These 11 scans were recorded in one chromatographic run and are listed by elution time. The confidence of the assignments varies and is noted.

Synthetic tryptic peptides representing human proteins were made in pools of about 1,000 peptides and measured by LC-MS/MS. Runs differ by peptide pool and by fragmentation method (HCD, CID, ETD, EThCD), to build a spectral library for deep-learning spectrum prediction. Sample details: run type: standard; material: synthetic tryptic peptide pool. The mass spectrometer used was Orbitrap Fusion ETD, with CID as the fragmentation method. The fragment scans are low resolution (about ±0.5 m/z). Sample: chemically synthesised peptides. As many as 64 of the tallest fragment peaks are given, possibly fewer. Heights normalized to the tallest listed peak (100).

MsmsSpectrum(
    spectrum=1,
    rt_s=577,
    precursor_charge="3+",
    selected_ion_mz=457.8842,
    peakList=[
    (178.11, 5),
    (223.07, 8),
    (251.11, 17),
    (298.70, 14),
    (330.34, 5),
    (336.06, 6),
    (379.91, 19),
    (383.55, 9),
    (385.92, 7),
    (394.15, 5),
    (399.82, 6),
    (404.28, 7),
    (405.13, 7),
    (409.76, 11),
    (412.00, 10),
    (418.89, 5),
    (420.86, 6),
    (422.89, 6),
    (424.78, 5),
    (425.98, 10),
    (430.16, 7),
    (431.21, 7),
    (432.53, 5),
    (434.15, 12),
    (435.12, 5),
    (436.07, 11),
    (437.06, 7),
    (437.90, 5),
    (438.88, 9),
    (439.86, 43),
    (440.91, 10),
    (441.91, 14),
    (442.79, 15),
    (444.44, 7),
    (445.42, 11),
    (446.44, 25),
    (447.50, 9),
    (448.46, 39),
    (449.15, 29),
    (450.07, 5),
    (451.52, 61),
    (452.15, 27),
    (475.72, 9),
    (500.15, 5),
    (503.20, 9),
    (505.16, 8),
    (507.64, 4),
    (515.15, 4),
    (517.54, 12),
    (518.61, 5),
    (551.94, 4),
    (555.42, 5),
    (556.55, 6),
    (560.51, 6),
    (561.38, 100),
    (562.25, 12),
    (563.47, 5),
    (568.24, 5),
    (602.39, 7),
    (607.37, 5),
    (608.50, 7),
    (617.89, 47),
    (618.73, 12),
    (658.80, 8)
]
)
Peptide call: YEM(ox)LC(cam)RGEGIK
Confidence: long shot
Assigned peaks:
446.44 → y4
503.20 → y5
439.86 → b3
412.00 → a3
452.15 → precursor-18^3+
440.91 → b3 M+1
447.50 → y4 M+1

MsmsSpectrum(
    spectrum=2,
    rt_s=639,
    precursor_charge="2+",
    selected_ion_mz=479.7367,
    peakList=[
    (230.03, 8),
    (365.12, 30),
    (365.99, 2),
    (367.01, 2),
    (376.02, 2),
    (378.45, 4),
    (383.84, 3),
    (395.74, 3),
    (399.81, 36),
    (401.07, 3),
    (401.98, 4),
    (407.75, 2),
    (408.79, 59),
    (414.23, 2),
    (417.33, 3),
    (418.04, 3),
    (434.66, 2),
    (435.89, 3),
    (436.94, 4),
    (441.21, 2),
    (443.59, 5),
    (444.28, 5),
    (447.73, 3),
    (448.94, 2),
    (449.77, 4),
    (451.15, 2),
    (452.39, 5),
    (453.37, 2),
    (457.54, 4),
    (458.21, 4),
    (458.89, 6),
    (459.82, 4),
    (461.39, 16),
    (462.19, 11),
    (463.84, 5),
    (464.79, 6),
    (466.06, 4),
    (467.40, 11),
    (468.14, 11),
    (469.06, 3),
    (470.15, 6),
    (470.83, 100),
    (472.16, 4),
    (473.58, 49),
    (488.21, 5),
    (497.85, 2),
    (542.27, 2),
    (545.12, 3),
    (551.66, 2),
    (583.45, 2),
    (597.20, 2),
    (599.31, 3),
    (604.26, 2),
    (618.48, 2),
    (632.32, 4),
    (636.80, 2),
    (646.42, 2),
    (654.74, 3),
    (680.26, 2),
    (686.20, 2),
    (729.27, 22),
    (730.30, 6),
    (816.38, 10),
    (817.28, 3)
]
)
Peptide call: unknown

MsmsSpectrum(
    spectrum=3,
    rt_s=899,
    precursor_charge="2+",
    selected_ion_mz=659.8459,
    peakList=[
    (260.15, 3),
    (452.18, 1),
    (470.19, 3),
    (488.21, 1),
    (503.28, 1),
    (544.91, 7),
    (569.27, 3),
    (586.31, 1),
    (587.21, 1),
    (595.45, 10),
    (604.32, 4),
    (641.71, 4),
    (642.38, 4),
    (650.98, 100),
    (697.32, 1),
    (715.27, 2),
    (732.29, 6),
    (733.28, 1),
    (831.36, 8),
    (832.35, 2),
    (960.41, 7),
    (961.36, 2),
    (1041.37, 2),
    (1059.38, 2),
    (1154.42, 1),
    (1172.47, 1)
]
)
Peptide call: ETKEVQTNELK
Confidence: near certain
Assigned peaks:
260.15 → y2
503.28 → y4
604.32 → y5
732.29 → y6
831.36 → y7
960.41 → y8
544.91 → y9^2+
595.45 → y10^2+
1059.38 → b9
470.19 → b4-18
569.27 → b5-18
1041.37 → b9-18
650.98 → precursor-18^2+
733.28 → y6 M+1
832.35 → y7 M+1
961.36 → y8 M+1

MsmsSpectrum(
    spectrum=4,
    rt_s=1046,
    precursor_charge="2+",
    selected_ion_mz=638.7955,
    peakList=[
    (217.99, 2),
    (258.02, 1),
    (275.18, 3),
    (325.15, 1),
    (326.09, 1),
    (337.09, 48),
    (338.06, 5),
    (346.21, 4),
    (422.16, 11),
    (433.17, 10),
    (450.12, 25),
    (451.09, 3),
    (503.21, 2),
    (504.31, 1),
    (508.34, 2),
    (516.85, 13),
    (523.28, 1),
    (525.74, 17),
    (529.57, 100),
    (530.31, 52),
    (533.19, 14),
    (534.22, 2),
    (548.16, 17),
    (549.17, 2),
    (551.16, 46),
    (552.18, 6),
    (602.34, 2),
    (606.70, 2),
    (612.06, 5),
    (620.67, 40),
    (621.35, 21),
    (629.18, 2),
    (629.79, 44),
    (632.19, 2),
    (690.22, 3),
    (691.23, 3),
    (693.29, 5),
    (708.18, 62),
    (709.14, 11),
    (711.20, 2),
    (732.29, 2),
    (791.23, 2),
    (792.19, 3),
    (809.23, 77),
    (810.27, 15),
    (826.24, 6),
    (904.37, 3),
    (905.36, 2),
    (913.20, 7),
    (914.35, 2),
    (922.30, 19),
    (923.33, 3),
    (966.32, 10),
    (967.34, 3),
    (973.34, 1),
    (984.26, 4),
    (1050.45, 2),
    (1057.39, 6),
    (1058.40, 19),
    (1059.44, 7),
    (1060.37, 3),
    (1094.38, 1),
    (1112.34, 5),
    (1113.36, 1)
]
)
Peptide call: EPQLTC(cam)DSAQK
Confidence: near certain
Assigned peaks:
275.18 → y2
346.21 → y3
433.17 → y4
548.16 → y5
708.18 → y6
809.23 → y7
922.30 → y8
525.74 → y9^2+
690.22 → y6-18
691.23 → y6-17
791.23 → y7-18
792.19 → y7-17
904.37 → y8-18
516.85 → y9-18^2+
337.09 → b3-18
450.12 → b4-18
551.16 → b5-18
711.20 → b6-18
826.24 → b7-18
913.20 → b8-18
984.26 → b9-18
1112.34 → b10-18
629.79 → precursor-18^2+
549.17 → y5 M+1
709.14 → y6 M+1
810.27 → y7 M+1
923.33 → y8 M+1

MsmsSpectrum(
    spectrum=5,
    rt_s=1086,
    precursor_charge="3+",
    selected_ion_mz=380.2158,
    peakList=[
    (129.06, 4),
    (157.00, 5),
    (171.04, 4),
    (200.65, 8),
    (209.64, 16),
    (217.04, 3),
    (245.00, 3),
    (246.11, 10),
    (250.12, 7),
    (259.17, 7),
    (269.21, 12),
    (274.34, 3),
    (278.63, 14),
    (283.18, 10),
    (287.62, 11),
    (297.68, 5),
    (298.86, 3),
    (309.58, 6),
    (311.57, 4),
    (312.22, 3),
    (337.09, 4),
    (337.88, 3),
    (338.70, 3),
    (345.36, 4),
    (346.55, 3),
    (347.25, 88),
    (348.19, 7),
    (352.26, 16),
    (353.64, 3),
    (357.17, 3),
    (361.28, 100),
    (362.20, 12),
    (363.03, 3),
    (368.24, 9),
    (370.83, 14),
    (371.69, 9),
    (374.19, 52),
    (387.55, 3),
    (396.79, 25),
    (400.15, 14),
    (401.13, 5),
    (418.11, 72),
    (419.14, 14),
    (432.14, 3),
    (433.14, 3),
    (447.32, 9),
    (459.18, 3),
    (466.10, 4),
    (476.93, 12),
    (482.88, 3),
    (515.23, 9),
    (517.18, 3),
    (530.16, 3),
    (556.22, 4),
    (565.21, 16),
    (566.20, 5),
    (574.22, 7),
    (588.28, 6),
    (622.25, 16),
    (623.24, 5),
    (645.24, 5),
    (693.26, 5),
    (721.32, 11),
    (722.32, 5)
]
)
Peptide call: GTHAVVGVATAR
Confidence: near certain
Assigned peaks:
246.11 → y2
347.25 → y3
418.11 → y4
209.64 → y4^2+
517.18 → y5
574.22 → y6
287.62 → y6^2+
337.09 → y7^2+
466.10 → b5
565.21 → b6
283.18 → b6^2+
622.25 → b7
311.57 → b7^2+
721.32 → b8
361.28 → b8^2+
396.79 → b9^2+
447.32 → b10^2+
157.00 → y1-18
400.15 → y4-18
278.63 → y6-18^2+
352.26 → b8-18^2+
374.19 → precursor-18^3+
419.14 → y4 M+1
566.20 → b6 M+1
623.24 → b7 M+1
722.32 → b8 M+1

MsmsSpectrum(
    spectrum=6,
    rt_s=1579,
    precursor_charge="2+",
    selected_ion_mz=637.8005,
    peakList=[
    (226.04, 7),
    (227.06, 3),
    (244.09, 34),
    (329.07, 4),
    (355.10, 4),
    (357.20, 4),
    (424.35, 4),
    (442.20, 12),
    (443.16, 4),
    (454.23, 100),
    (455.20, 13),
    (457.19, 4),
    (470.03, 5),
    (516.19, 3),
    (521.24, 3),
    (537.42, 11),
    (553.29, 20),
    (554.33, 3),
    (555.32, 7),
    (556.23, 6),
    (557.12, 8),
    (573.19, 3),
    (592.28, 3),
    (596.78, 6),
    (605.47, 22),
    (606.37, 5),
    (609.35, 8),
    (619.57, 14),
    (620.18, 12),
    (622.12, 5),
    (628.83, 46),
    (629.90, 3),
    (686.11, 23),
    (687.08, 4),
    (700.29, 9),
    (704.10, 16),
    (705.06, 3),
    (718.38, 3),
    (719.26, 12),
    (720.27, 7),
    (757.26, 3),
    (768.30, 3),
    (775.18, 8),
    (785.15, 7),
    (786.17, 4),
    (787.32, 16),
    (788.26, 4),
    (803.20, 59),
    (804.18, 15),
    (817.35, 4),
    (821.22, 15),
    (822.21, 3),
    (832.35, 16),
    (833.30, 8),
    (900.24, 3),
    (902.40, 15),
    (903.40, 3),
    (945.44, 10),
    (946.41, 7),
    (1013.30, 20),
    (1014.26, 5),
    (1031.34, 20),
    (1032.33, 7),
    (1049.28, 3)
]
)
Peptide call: ENEDSM(ox)VPLPK
Confidence: near certain
Assigned peaks:
244.09 → y2
357.20 → y3
454.23 → y4
553.29 → y5
700.29 → y6
787.32 → y7
902.40 → y8
573.19 → y10^2+
821.22 → b7
355.10 → b3-18
470.03 → b4-18
557.12 → b5-18
704.10 → b6-18
803.20 → b7-18
900.24 → b8-18
1013.30 → b9-18
1031.34 → b9 or y9
628.83 → precursor-18^2+
455.20 → y4 M+1
554.33 → y5 M+1
788.26 → y7 M+1
822.21 → b7 M+1
903.40 → y8 M+1

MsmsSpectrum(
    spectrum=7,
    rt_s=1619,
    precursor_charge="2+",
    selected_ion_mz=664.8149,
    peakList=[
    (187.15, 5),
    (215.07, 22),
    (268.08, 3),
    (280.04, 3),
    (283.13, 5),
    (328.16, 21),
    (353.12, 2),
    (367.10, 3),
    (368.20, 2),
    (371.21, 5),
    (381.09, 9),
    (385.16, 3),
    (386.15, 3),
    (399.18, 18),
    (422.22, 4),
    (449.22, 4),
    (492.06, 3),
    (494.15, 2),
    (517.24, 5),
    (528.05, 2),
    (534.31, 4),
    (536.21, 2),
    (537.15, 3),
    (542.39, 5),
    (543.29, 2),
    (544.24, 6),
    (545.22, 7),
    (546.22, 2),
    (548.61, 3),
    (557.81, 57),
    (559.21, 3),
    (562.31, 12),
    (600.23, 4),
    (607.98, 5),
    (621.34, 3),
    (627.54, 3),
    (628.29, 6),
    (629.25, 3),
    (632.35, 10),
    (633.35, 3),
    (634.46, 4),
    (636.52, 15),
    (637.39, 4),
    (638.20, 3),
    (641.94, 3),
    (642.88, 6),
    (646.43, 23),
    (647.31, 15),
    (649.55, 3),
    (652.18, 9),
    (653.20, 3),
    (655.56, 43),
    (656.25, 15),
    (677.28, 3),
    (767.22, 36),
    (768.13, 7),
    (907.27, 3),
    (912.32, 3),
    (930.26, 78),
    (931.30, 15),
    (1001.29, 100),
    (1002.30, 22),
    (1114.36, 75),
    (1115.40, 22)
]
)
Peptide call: none found

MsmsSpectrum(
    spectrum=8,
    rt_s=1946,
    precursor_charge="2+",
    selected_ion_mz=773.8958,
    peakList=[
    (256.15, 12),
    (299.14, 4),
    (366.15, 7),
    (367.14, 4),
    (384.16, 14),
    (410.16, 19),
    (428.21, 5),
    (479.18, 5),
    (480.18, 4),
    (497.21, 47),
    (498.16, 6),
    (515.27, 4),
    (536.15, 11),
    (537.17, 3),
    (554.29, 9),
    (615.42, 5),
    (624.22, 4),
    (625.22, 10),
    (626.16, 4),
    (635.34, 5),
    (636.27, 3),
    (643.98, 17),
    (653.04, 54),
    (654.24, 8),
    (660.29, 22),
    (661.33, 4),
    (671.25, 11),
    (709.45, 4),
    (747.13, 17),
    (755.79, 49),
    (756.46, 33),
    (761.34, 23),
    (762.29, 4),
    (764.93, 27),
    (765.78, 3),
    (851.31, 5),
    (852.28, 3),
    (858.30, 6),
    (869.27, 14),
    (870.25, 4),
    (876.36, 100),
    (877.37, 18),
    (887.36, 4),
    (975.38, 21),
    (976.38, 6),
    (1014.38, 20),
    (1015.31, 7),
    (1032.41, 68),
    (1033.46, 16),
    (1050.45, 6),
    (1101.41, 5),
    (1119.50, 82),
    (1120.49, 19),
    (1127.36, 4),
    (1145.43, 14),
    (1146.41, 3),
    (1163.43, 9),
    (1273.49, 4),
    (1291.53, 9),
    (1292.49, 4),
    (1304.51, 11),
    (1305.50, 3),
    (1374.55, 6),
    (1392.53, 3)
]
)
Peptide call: no confident match

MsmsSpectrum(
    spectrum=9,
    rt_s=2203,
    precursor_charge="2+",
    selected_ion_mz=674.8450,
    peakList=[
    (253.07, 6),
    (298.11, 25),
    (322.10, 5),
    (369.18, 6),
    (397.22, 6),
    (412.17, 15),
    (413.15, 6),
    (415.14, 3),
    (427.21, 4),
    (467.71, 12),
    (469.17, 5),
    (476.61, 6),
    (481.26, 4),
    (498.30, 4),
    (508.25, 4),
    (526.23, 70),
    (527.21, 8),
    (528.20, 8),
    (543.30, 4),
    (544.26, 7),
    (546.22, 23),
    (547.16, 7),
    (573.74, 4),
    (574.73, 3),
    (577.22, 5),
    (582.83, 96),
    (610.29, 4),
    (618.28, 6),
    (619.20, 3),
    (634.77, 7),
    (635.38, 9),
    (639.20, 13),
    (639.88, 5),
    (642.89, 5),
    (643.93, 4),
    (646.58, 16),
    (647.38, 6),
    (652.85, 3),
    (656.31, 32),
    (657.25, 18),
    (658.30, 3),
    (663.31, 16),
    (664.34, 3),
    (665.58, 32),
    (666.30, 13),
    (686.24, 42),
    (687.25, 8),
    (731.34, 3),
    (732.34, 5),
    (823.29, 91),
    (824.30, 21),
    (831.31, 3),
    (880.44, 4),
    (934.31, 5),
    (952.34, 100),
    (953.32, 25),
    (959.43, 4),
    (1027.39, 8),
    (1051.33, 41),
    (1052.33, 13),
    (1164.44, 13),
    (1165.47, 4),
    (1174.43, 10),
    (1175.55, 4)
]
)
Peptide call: ALLVEHC(cam)GFFR
Confidence: near certain
Assigned peaks:
322.10 → y2
469.17 → y3
686.24 → y5
823.29 → y6
952.34 → y7
476.61 → y7^2+
1051.33 → y8
1164.44 → y9
582.83 → y9^2+
639.20 → y10^2+
298.11 → b3
397.22 → b4
663.31 → b6
880.44 → b8
1027.39 → b9
1174.43 → b10
934.31 → y7-18
467.71 → y7-18^2+
369.18 → a4
498.30 → a5
412.17 → y6^2+ or b7^2+
526.23 → y4 or b5
665.58 → precursor-18^2+
664.34 → b6 M+1
687.25 → y5 M+1
824.30 → y6 M+1
953.32 → y7 M+1
1052.33 → y8 M+1
1165.47 → y9 M+1
1175.55 → b10 M+1

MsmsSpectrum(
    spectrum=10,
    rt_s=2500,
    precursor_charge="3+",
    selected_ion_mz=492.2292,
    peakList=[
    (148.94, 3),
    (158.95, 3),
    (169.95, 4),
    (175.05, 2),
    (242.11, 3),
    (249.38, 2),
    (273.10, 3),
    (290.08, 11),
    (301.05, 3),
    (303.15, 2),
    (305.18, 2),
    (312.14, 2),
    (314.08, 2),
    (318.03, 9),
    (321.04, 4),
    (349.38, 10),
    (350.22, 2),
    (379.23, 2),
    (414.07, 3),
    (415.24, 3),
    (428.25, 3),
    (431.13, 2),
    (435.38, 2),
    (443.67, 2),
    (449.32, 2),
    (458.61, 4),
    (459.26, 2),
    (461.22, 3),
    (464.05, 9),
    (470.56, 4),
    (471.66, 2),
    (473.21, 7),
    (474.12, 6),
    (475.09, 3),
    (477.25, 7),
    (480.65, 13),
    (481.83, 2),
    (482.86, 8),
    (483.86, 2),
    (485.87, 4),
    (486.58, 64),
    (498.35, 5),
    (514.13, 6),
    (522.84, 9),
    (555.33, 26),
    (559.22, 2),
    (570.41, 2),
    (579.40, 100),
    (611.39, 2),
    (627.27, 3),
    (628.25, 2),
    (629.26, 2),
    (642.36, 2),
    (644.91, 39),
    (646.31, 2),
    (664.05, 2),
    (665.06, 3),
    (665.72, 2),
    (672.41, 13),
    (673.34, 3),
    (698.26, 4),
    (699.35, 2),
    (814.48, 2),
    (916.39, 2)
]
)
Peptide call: WMLQSMAEWHR
Confidence: near certain
Assigned peaks:
312.14 → y2
498.35 → y3
627.27 → y4
698.26 → y5
415.24 → y6^2+
916.39 → y7
458.61 → y7^2+
522.84 → y8^2+
579.40 → y9^2+
644.91 → y10^2+
318.03 → b2
646.31 → b5
290.08 → a2
480.65 → b8-18^2+ or b8-17^2+
486.58 → precursor-18^3+
699.35 → y5 M+1

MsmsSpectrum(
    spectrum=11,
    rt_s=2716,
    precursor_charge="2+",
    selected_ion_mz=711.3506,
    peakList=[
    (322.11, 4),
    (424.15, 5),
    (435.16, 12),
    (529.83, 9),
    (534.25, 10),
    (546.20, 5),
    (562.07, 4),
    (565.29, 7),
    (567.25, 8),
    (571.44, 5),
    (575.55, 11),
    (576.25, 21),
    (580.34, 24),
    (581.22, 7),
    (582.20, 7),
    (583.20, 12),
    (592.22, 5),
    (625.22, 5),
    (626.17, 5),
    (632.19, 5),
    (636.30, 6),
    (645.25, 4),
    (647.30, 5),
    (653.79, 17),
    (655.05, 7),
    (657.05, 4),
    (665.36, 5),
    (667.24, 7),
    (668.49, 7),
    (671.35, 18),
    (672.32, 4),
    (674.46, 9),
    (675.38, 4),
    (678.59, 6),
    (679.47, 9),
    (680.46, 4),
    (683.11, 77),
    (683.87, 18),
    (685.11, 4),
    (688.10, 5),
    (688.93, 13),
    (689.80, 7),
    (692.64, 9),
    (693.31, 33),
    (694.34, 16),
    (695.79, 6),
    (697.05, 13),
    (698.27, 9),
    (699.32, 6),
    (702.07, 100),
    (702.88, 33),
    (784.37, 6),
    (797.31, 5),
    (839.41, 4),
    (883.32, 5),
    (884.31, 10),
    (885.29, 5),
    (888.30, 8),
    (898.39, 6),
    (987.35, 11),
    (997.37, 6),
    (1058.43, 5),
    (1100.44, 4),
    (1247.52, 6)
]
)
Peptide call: DFTC(cam)NLHVLFR
Confidence: near certain
Assigned peaks:
322.11 → y2
435.16 → y3
534.25 → y4
671.35 → y5
784.37 → y6
898.39 → y7
1058.43 → y8
529.83 → y8^2+
580.34 → y9^2+
653.79 → y10^2+
888.30 → b7
987.35 → b8
1100.44 → b9
1247.52 → b10
702.07 → precursor-18^2+
672.32 → y5 M+1